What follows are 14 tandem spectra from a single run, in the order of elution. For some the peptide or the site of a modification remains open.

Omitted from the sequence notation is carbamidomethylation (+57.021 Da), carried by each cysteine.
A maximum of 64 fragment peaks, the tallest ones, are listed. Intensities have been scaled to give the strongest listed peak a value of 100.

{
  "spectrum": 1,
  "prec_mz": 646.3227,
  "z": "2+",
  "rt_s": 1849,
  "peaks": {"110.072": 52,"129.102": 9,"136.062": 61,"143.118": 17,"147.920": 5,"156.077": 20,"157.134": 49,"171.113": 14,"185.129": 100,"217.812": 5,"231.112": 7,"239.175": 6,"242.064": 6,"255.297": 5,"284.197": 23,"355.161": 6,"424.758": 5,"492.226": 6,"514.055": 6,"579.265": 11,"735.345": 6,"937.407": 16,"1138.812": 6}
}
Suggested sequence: IAVASDGVSSEEK (0.99)
Chemical formula: C53H90N14O23; Share of listed intensity explained: 57%; Bonds covered: 6 of 12
Explained peaks: y1-H2O (129.102); int(AV-CO) (143.118); a2 (157.134); int(AV) (171.113); b2 (185.129); b3 (284.197); y4 (492.226); y5 (579.265); y7 (735.345); y9 (937.407)

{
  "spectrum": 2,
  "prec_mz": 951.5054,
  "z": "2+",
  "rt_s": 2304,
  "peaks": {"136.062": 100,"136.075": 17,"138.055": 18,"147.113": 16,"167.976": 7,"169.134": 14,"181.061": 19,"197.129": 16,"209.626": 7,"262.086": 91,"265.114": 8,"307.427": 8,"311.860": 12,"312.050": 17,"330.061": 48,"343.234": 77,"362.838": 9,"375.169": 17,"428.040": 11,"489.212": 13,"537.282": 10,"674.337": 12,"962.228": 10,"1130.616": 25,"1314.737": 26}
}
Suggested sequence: NM(ox)INVALNHGTLQHPVK (0.90)
Chemical formula: C82H136N26O24S; Share of listed intensity explained: 48%; Bonds covered: 7 of 16
Explained peaks: y1 (147.113); int(PV-CO) (169.134); int(PV) (197.129); b2 (262.086); y3 (343.234); b3 (375.169); b4 (489.212); y10 (1130.616); y12 (1314.737)

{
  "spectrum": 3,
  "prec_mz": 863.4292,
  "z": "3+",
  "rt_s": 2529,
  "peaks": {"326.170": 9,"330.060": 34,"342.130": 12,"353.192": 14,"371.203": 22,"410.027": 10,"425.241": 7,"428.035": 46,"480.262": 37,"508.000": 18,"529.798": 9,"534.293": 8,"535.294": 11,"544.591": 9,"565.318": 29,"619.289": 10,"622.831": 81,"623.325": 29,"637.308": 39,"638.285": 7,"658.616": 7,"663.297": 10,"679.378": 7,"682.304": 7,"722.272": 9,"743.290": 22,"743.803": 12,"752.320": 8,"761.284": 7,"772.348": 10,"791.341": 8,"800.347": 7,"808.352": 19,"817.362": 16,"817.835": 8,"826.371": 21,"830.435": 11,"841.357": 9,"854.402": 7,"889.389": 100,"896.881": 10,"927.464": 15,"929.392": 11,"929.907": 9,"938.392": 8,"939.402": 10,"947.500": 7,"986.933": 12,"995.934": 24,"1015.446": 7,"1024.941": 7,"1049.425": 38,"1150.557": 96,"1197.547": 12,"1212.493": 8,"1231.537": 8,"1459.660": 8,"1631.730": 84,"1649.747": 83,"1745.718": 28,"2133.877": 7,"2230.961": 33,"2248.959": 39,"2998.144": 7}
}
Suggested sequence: LRPAHQQQVADILNDPEASENDK (0.90)
Chemical formula: C108H174N34O40; Share of listed intensity explained: 23%; Bonds covered: 7 of 22
Explained peaks: int(DPE) (342.130); b8++ (480.262); b9++ (529.798); b10++ (565.318); b11++ (622.831); y6 (663.297); b12++ (679.378); y8 (889.389); y11 (1231.537); y13 (1459.660)

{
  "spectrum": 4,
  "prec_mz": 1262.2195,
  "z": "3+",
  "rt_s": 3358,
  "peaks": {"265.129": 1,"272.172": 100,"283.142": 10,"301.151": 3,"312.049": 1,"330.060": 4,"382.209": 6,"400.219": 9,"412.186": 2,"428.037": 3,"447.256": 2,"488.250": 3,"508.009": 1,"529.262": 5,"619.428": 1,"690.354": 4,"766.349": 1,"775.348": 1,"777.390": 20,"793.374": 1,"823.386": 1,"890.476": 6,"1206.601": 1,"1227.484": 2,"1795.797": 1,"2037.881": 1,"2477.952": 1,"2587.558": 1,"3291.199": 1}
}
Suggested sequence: DGKVETYFVALDETGHVM(ox)NSGYQTCAEYDTDPR (0.90)
Chemical formula: C161H238N42O60S2; Share of listed intensity explained: 72%; Bonds covered: 7 of 32
Explained peaks: y2 (272.172); b3-H2O (283.142); b3 (301.151); b4-H2O (382.209); b4 (400.219); int(TYF) (412.186); y4 (488.250); b5 (529.262); b7 (793.374); b11-NH3 (1206.601); y10 (1227.484)

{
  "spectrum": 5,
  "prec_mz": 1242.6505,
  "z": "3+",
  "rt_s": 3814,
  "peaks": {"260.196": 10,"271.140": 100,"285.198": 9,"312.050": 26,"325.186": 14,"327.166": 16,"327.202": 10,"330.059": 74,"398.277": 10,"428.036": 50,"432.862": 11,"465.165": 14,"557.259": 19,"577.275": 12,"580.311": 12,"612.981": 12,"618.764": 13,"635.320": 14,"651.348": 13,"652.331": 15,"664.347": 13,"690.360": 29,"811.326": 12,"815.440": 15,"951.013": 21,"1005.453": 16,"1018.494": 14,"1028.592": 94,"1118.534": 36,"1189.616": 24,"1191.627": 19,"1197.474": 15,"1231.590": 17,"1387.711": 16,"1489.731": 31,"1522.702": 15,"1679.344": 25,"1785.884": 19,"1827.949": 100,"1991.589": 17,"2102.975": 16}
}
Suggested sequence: GNVVNLALGFSHPVDHQLPAGITAECPTQTEIVLK (0.60); alternatively something else (0.40)
Explained peaks: y2 (260.196); b3 (271.140); int(PTQ) (327.166); int(VNL) (327.202); int(PTQTE) (557.259); int(PVDHQ) (577.275); b6-NH3 (580.311); b7-NH3 (651.348); y9 (1028.592); b12-H2O (1191.627); y13 (1489.731); b17 (1785.884); y17 (1827.949)

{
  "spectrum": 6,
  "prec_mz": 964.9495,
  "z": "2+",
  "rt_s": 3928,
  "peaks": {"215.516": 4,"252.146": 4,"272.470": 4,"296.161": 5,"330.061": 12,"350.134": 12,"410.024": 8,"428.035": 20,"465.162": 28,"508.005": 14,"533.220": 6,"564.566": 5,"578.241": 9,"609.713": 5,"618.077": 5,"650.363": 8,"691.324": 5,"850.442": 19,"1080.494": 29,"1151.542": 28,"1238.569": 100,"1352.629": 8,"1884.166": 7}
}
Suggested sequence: DAYDLLSADDAEASFAVR (0.90)
Chemical formula: C83H125N21O32; Share of listed intensity explained: 69%; Bonds covered: 8 of 17
Explained peaks: b3 (350.134); b4 (465.162); b5 (578.241); y6 (650.363); b6 (691.324); y8 (850.442); y10 (1080.494); y11 (1151.542); y12 (1238.569)

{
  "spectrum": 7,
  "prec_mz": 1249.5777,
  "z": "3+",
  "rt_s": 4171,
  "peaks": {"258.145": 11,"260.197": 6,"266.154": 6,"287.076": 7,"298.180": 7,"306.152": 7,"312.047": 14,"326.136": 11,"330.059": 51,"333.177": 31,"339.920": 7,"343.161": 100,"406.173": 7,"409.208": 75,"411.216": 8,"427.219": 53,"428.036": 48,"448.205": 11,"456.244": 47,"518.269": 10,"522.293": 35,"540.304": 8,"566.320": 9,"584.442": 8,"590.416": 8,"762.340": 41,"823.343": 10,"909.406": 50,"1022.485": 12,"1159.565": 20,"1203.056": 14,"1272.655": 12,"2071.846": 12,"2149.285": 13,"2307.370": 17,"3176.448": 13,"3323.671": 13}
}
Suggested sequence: NLDLICANDVSQPNQGFNSDSNALHLFWQDGEK (0.90)
Chemical formula: C161H240N46O56S; Share of listed intensity explained: 43%; Bonds covered: 9 of 32
Explained peaks: y2-H2O (258.145); b3-NH3 (326.136); y3 (333.177); b3 (343.161); int(GFNS) (406.173); y4 (448.205); b4 (456.244); y6 (762.340); y7 (909.406); y8 (1022.485); y9 (1159.565); y10 (1272.655)

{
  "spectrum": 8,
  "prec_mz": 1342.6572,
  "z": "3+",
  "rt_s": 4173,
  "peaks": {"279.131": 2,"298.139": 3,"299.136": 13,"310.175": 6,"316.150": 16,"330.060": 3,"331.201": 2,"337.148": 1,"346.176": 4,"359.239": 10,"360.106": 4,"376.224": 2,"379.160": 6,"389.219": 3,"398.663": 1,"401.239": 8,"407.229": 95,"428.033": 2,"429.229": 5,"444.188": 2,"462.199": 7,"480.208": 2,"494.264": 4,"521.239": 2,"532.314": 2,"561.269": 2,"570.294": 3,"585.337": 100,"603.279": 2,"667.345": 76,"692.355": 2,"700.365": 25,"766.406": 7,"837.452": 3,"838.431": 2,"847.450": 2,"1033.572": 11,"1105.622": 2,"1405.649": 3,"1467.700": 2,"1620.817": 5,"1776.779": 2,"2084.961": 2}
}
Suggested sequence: VLYSQTYYSIGGGFIVDEEHFGQTTEAPVAVPYPYK (0.90)
Chemical formula: C189H269N41O57; Share of listed intensity explained: 50%; Bonds covered: 10 of 35
Explained peaks: int(EAP) (298.139); y2 (310.175); b3 (376.224); int(YSQ) (379.160); y3-H2O (389.219); y3 (407.229); int(YSQT) (480.208); int(PYPY) (521.239); y4 (570.294); y5 (667.345); b6 (692.355); y6 (766.406); y7 (837.452); y9 (1033.572); y15 (1620.817)

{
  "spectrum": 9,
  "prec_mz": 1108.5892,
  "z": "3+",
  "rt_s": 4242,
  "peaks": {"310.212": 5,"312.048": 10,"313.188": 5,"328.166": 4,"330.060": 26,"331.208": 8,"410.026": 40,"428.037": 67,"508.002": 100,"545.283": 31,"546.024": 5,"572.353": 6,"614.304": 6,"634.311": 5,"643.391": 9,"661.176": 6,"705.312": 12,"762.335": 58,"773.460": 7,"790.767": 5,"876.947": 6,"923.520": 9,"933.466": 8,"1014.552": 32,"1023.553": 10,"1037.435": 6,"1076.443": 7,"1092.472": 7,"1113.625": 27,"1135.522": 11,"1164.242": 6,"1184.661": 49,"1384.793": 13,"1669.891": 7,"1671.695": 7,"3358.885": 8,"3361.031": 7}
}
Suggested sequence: AELDGKPVIVCSTGIGGPSTSIAVEELAQLGVR (0.90)
Chemical formula: C143H243N39O49S; Share of listed intensity explained: 28%; Bonds covered: 10 of 32
Explained peaks: int(PVI) (310.212); int(LAQ) (313.188); y3 (331.208); y5 (572.353); b6 (614.304); y6 (643.391); b9 (923.520); y9 (1014.552); y10 (1113.625); y11 (1184.661); y13 (1384.793); y16 (1669.891)

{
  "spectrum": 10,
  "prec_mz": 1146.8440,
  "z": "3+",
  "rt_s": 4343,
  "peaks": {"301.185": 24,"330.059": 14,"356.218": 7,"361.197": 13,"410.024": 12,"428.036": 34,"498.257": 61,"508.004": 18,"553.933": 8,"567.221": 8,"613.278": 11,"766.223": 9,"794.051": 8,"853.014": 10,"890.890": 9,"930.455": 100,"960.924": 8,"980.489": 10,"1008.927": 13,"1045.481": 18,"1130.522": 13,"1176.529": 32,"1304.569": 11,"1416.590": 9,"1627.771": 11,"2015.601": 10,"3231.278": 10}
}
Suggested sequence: GKYDHHLLEDYTEEEFQQMDGFLDHWR (0.90)
Chemical formula: C154H212N40O49S; Share of listed intensity explained: 52%; Bonds covered: 7 of 26
Explained peaks: int(LLE) (356.218); y2 (361.197); y3 (498.257); y4 (613.278); y7 (930.455); y8 (1045.481); y9 (1176.529); y10 (1304.569)

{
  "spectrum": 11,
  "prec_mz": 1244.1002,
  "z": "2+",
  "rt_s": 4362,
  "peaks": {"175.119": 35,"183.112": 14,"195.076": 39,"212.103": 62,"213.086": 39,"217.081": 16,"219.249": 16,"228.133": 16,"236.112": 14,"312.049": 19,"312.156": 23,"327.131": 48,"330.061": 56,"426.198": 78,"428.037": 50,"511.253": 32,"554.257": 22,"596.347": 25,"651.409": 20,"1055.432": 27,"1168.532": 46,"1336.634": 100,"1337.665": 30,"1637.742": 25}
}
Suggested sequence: NPDVQALLNDAPALGDYLDEESK (0.90)
Chemical formula: C107H167N27O41; Share of listed intensity explained: 64%; Bonds covered: 7 of 22
Explained peaks: b2-NH3 (195.076); b2 (212.103); int(PD) (213.086); int(ES) (217.081); int(VQ) (228.133); int(PDV) (312.156); b3 (327.131); b4 (426.198); int(PDVQA) (511.253); b5 (554.257); y9 (1055.432); y10 (1168.532); y12 (1336.634)

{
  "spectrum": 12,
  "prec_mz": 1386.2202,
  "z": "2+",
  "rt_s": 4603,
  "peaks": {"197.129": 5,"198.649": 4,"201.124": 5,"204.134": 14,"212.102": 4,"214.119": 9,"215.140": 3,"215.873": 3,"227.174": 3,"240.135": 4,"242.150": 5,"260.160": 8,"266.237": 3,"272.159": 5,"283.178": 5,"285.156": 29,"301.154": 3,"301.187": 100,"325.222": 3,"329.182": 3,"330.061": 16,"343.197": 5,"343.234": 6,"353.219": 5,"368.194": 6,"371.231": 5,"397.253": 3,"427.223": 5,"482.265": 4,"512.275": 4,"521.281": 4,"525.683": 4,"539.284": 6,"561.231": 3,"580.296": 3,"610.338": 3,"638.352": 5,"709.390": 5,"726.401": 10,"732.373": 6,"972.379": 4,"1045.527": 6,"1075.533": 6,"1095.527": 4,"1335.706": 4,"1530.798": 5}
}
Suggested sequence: VGQVTGLAWTEVGGDLLTIETACVPGK (0.90)
Chemical formula: C122H199N31O40S; Share of listed intensity explained: 63%; Bonds covered: 6 of 26
Explained peaks: int(VP) (197.129); int(VT) (201.124); y2 (204.134); int(VGG) (214.119); int(LT) (215.140); int(LL) (227.174); int(GLA) (242.150); int(TGL) (272.159); y3-H2O (283.178); b3 (285.156); y3 (301.187); int(QVT) (329.182); int(TGLA) (343.197); int(VTGL) (371.231); b7-NH3 (638.352); b8-NH3 (709.390); y7 (732.373); y10 (1075.533); y15 (1530.798)

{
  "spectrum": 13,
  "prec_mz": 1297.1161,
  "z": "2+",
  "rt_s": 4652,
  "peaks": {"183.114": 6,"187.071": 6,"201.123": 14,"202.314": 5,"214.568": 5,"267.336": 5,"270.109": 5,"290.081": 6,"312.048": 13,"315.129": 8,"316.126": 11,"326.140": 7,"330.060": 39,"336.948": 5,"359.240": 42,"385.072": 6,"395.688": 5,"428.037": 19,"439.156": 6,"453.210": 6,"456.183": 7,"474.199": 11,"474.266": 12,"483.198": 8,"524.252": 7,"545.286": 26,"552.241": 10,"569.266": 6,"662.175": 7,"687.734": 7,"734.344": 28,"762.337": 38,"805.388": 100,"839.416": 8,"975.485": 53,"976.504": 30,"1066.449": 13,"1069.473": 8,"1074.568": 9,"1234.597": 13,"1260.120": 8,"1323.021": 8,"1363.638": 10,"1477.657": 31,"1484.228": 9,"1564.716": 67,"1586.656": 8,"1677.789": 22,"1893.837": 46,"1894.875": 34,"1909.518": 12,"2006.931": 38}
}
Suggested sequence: ASGGNSILSELSNECVAVAMEDALR (0.99)
Chemical formula: C105H177N31O41S2; Share of listed intensity explained: 60%; Bonds covered: 14 of 24
Explained peaks: int(SI-H2O) (183.114); int(DA) (187.071); int(SI) (201.123); int(EC) (290.081); int(SGGN) (316.126); y3 (359.240); b6-H2O (456.183); b6 (474.199); y4 (474.266); b7-H2O (569.266); y6 (734.344); y7 (805.388); y15++ (839.416); y9 (975.485); y10 (1074.568); y11 (1234.597); y12 (1363.638); y13 (1477.657); y14 (1564.716); y15 (1677.789); y17 (1893.837); y18 (2006.931)

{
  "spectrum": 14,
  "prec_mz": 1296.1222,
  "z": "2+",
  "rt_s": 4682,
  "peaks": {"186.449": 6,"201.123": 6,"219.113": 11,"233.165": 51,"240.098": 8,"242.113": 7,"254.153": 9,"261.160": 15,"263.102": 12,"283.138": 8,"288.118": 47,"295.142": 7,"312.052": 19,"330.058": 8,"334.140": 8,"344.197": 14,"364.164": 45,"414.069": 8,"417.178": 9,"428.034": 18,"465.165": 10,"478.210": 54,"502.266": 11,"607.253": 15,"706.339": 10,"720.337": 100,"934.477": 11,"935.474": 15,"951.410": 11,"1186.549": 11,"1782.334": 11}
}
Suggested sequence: FITADFAQVDYTDAVTILENCGK (0.90)
Chemical formula: C115H175N27O39S; Share of listed intensity explained: 68%; Bonds covered: 6 of 22
Explained peaks: int(VT) (201.123); int(FA) (219.113); a2 (233.165); b2 (261.160); int(DF) (263.102); int(TAD) (288.118); int(ADF) (334.140); b3-H2O (344.197); y3 (364.164); y4 (478.210); y5 (607.253); y6 (720.337); y8 (934.477)

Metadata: Runs appear to be phosphoproteomic analyses (HAMMOC phosphopeptide enrichment) of Klebsiella pneumoniae and a magA-related sample. Phosphopeptide enrichment by HAMMOC; proteomics LC-MS/MS processed with MaxQuant. The digesting enzyme was trypsin.